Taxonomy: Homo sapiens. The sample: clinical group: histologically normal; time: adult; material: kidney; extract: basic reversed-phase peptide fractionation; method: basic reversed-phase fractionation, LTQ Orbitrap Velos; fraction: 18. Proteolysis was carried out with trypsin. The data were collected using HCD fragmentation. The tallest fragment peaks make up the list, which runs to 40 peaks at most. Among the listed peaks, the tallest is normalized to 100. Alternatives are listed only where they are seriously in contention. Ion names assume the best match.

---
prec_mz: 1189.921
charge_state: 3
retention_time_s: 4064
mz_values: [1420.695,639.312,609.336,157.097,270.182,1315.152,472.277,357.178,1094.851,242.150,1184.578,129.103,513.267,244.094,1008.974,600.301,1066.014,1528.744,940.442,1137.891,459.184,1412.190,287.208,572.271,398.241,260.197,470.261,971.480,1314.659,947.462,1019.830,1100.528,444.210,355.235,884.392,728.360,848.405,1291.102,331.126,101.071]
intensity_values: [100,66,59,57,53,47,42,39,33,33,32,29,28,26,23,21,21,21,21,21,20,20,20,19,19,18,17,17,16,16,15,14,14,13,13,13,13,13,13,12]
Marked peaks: y2 (260.197) | y4 (472.277) | y5 (609.336) | y7 (884.392) | y17 2+ (1008.974) | y23 2+ (1314.659) | y25 2+ (1420.695) | y31 3+ (1137.891) | b1 (157.097) | b2 (270.182) | b3 (398.241) | b4 (513.267) | b5 (600.301) | b7 (728.360) | b9 (940.442) | y25-NH3 2+ (1412.190) | b6-H2O (639.312) | a1 (129.103) | int. LQ (242.150) | int. QD (244.094) | int. QDS (331.126) | int. LQD (357.178) | int. LQDS (444.210) | immonium Q (101.071) | y23 2+ 13C (1315.152)
Ranking:
#1 [+43.0058]-LLQDSGAPDGTLNIIHGQHEAVNFIC[+57.0215]DHPDIK (prob. 0.90)
Formula: C154H239N45O51S
Intensity explained: 74%
Protein: Methylmalonate-semialdehyde/malonate-semialdehyde dehydrogenase [acylating], mitochondrial (ALDH6A1, Q02252)
Taxon: Homo sapiens
Precursor neutral mass: 3566.741 Da